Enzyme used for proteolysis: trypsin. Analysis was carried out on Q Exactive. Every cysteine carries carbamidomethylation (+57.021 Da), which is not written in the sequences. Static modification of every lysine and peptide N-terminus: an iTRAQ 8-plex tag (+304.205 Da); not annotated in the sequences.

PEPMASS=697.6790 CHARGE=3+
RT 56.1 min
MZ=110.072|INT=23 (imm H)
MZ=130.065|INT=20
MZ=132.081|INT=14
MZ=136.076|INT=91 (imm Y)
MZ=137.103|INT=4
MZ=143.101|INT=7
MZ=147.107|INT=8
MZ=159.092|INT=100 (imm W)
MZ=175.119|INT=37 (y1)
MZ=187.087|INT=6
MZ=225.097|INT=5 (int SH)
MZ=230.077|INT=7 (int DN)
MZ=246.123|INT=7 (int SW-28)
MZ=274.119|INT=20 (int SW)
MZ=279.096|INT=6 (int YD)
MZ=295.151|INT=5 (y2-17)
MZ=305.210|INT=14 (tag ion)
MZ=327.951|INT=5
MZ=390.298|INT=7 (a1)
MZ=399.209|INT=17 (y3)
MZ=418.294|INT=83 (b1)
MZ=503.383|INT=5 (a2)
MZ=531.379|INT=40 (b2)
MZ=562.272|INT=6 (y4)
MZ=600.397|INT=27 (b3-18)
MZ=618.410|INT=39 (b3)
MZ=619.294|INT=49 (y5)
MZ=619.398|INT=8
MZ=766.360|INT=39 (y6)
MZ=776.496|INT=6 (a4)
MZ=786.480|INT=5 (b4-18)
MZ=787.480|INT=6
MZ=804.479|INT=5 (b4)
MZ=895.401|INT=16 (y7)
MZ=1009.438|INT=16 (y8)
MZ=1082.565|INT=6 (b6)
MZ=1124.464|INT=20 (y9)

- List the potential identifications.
  LISWYDNEFGYSHR
Posterior probability: 0.99

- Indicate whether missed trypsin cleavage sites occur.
  Zero.

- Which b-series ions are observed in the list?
  b1, b2, b3, b4 and b6.